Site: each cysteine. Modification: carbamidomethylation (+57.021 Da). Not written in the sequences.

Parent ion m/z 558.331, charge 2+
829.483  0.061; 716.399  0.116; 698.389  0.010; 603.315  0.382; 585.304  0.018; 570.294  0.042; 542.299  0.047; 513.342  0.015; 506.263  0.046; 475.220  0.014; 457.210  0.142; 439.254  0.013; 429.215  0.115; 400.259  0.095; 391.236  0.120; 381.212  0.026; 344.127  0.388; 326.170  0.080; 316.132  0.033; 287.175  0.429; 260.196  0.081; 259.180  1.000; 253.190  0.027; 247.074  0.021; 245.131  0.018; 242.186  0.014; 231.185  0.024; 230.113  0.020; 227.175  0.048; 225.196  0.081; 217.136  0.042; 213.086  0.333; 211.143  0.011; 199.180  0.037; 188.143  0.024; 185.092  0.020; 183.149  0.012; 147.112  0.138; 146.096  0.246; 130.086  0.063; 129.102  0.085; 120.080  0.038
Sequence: [Delta:H(2)C(2)]-FLILPDMLK (fairly confident)
Mods: an acetaldehyde adduct on the N-terminus
Calculated mass: 1114.6460 Da
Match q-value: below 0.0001
From protein: Small nuclear ribonucleoprotein Sm D3 (SNRPD3, P62318)
Protein positions: 70-78
Neutral mass: 1114.647 Da
Order taken from the database: F1-L2
Annotation:
* 259.18 = a2
* 287.18 = b2
* 344.13 = PDM internal
* 603.32 = y5
* 213.09 = PD internal
* 146.10 = a1
* 457.21 = LPDM internal
* 147.11 = y1
* 391.24 = y3
* 716.40 = y6
* 400.26 = b3
* 129.10 = y1-H2O
* 260.20 = y2
* 326.17 = LPD internal
* 130.09 = y1-NH3
* 829.48 = y7
* 227.18 = LI internal
* 506.26 = y4
* 217.14 = ML-CO internal
* 120.08 = Imm-F
* 199.18 = LI-CO internal
* 247.07 = DM internal
* 185.09 = PD-CO internal
* 245.13 = ML internal
* 585.30 = y5-H2O
* 513.34 = b4
* 242.19 = y2-H2O
* 439.25 = ILPD internal
* 183.15 = LP-CO internal
* 211.14 = LP internal
* 698.39 = y6-H2O

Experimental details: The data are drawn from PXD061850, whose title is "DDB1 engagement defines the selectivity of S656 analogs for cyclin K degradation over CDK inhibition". organism=Homo sapiens. Peptides were produced with trypsin as the protease. MS2 spectra: HCD, acquired on Q Exactive HF.